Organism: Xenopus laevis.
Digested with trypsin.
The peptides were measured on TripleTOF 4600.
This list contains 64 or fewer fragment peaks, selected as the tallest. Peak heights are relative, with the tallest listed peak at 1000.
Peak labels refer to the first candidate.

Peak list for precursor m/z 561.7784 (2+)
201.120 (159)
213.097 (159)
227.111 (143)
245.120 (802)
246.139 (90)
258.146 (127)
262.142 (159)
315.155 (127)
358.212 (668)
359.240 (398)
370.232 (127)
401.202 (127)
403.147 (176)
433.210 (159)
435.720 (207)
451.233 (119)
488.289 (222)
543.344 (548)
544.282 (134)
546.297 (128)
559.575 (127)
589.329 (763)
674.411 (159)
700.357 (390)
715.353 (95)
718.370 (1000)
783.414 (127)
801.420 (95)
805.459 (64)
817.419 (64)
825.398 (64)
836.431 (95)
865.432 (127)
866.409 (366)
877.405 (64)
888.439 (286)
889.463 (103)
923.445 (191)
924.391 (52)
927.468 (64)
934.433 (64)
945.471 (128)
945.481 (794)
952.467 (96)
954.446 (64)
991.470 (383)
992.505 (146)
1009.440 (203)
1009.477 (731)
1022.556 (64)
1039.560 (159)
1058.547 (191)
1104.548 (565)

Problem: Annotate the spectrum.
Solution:
- y3 +LAR, 359.24
- y4 +E, 488.29
- y5 +T, 589.33
- y6 +E, 718.37
- y7++ +M[Oxidation], 433.21
- y9 +GS, 1009.48
- b3 +LGS, 258.15
- b8, 877.41
- y6-H2O, 700.36
- y8-H2O, 934.43
- y9-CH4SO, 945.47
- y9-H2O, 991.47

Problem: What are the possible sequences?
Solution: LGSM[Oxidation]ETELAR
Match confidence: 0.99
Not ruled out: none close